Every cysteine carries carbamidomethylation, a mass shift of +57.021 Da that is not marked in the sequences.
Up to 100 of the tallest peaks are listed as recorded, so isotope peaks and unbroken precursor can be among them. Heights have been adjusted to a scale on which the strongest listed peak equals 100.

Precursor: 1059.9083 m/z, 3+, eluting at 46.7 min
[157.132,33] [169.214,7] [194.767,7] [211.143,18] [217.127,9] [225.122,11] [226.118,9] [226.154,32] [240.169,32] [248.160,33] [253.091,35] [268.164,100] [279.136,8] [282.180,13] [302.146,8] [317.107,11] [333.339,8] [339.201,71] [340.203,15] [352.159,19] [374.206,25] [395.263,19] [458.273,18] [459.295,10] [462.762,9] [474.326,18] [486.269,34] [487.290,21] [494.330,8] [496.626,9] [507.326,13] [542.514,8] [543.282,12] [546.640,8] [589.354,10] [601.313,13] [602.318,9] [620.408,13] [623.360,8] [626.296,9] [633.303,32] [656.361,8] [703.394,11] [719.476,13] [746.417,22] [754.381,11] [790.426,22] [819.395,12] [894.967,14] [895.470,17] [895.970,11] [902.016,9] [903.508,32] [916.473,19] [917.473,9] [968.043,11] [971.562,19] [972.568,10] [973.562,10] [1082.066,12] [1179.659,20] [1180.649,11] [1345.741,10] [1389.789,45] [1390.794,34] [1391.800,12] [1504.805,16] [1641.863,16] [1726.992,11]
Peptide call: [Delta:H(2)C(2)]-IQAFM[Oxidation]ANPKPLAIVHDPLYIISNDLLTK
How sure: 90%
Modifications: an acetaldehyde adduct on the N-terminus and oxidation on M5
Share of listed intensity explained: 69%
Precursor neutral mass: 3176.703 Da
Fragment annotation:
  248.160 y2
  474.326 y4
  589.354 y5
  703.394 y6
  790.426 y7
  903.508 y8
  1179.659 y10
  1389.789 y12
  1504.805 y13
  1641.863 y14
  268.164 b2
  339.201 b3
  486.269 b4
  633.303 b5
  894.967 b16++
  754.381 b7-CH4SO
  240.169 a2
  458.273 a4
  211.143 int(PL)
  226.154 int(PK)
  253.091 int(HD)
  282.180 int(PLA)
  317.107 int(SND)
  352.159 int(VHD)
  374.206 int(PLY)
  395.263 int(PLAI)
  487.290 int(PLYI)
  494.330 int(PLAIV)
  507.326 int(PKPLA)
  620.408 int(PKPLAI)
  340.203 b3 iso1
  895.470 b16++ iso1
  895.970 b16++ iso2
  1390.794 y12 iso1
  1391.800 y12 iso2

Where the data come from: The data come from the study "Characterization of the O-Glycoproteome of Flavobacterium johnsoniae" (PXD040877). The sample is from Flavobacterium johnsoniae UW101. Experimental condition: strain: UW101; material: soluble fraction; extract: SDS-PAGE gel bands, trypsin digest. enzyme=trypsin. Data were collected on Orbitrap Fusion Lumos.